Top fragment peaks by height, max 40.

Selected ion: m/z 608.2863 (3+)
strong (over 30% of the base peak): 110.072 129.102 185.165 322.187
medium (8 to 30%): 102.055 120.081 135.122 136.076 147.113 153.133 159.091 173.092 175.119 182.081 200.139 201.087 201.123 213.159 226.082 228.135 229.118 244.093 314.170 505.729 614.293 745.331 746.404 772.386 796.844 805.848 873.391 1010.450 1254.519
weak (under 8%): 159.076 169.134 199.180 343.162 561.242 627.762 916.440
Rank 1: LVENLDEHQMYEFR [0.99]
Modified residues: none; Molecular formula: C80H119N21O26S; Matched intensity: 71%; Protein match: Titin (Ttn, A2ASS6); Organism: Mus musculus; Precursor neutral mass: 1821.837 Da; Residues the ladder does not order: L1-V2, E3-L5, D6-E7, Y11-E12
Peak annotations: 102.055 -> E immonium | 110.072 -> H immonium | 120.081 -> F immonium | 136.076 -> Y immonium | 175.119 -> y1 | 185.165 -> a2 | 200.139 -> int(NL-28) | 201.123 -> int(VE-28) | 213.159 -> b2 | 226.082 -> int(EN-18) | 228.135 -> int(NL) | 229.118 -> int(VE) | 244.093 -> int(EN) | 322.187 -> y2 | 343.162 -> int(VEN) | 505.729 -> y7^2+ | 561.242 -> y8-18^2+ | 614.293 -> y4 | 627.762 -> y9^2+ | 745.331 -> y5 | 796.844 -> y12-18^2+ | 805.848 -> y12^2+ | 873.391 -> y6 | 1010.450 -> y7 | 1254.519 -> y9

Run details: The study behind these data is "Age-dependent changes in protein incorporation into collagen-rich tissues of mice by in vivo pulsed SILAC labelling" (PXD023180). Organism: Mus musculus. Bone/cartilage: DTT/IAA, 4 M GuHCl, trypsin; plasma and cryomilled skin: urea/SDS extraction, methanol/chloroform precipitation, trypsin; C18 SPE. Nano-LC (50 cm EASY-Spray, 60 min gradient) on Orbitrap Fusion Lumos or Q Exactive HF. Conditions of this sample: treatment: pulsed SILAC heavy lysine diet. Proteins were proteolysed with trypsin. Precursors were fragmented using HCD.